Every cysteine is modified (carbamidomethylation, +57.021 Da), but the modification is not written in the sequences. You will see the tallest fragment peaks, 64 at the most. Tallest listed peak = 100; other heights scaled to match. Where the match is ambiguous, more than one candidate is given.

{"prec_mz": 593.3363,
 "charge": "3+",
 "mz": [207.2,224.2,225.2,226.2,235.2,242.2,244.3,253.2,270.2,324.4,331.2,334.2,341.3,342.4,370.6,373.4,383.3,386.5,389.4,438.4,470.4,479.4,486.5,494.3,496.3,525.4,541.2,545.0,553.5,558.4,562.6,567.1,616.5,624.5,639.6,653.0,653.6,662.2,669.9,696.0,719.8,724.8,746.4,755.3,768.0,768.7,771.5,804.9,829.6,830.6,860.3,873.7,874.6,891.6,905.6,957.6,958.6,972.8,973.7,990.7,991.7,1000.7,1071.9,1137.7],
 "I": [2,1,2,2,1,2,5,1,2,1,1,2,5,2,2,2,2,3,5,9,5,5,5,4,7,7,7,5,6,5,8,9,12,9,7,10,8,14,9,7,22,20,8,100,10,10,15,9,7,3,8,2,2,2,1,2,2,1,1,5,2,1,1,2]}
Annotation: 244.3: y2 +PK | 438.4: y4 +PP | 525.4: y5 +S | 624.5: y6 +V | 771.5: y7 +F | 386.5: y7++ | 957.6: y9 +SV | 479.4: y9++ | 669.9: y12++ +RPQ | 755.3: y14++ +AV | 804.9: y15++ +V | 768.0: b14++ | 470.4: y9-H2O++ | 662.2: b12-H2O++ | 719.8: y13++ or b13++
Peptide: (ac)-QVAVRPQSVFVSPPPK
How sure: more likely than not

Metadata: The sample derives from Homo sapiens. BioID proximity biotinylation was used to map the in-cell neighbours of the invadopodia protein Tks5 in MDA-MB-231 breast cancer cells seeded on gelatin. Biotinylated proteins captured from cells expressing full-length Tks5-BirA*, PX-domain-deleted Tks5-BirA* (short form, not localized to invadopodia) or BirA* alone were compared by label-free quantification, with biological duplicates each injected three times. The sample: strain: MDA-MB-231; material: cells; extract: avidin pulldown of biotinylated proteins. Peptides were generated by digestion with trypsin. The instrument used was LTQ Orbitrap Velos. The fragment scans are low resolution (about ±0.5 m/z).